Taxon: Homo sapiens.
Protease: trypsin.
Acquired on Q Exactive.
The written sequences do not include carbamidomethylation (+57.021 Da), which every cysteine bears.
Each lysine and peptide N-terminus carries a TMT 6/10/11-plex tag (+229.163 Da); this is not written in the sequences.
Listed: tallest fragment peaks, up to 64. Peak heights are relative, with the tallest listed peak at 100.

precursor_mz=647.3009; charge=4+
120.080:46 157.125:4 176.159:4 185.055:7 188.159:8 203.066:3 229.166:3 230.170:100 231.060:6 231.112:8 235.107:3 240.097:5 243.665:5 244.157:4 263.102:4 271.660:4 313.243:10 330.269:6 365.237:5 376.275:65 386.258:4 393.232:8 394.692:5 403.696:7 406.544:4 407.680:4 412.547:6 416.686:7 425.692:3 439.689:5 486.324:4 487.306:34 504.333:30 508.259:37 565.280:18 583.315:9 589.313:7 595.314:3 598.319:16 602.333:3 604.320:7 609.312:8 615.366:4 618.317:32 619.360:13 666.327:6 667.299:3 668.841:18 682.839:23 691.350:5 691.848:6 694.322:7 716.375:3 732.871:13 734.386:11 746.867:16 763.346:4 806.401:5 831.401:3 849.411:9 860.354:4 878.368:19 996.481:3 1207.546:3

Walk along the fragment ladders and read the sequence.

With m/z 647.3009 and charge 4+, the precursor has a neutral mass of 2585.174 Da.

y series, C-terminal end first, starting from the mass of water plus a proton (19.018):
y1 376.275: +357.257 = K(+229.16)
y2 504.333: +128.058 = Q
y3 619.360: +115.027 = D
y4 734.386: +115.026 = D
y5 849.411: +115.025 = D
y6 996.481: +147.070 = F
Step from the last y ion to MH+: 1589.70 = a gap that this step does not resolve

b ions, from the N-terminus, starting at a proton (1.007):
b1 393.232: +392.225 = Y with the terminal +229.16
b2 508.259: +115.027 = D
b3 565.280: +57.021 = G
b4 694.322: +129.042 = E

Joining the ladders at b 694.322 and y 996.481: 896.39 = a gap that this step does not resolve

Result: YDGE{896.39}FDDDQK, incomplete where a mass is shown.

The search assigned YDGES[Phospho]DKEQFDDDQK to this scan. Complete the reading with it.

896.39: S[Phospho]DK[TMT6plex]EQ, 896.384 by calculation
Calculated mass 2585.178 Da; observed 2585.174 Da.

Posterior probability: 99%
Fragment assignments: 376.275 y1, 504.333 y2, 619.360 y3, 734.386 y4, 849.411 y5, 996.481 y6, 393.232 b1, 508.259 b2, 565.280 b3, 694.322 b4, 667.299 b7^2, 486.324 y2-H2O, 487.306 y2-NH3, 244.157 y2-NH3^2, 602.333 y3-NH3, 716.375 y4-H2O, 831.401 y5-H2O, 763.346 b5-H3PO4, 878.368 b6-H3PO4, 618.317 b7-H3PO4^2, 682.839 b8-H3PO4^2, 746.867 b9-H3PO4^2, 365.237 a1, 666.327 a4, 203.066 int(DD-CO), 231.060 int(DD), 235.107 int(FD-CO), 263.102 int(FD), 615.366 int(KEQ), 120.080 Imm-F, 230.170 intact tag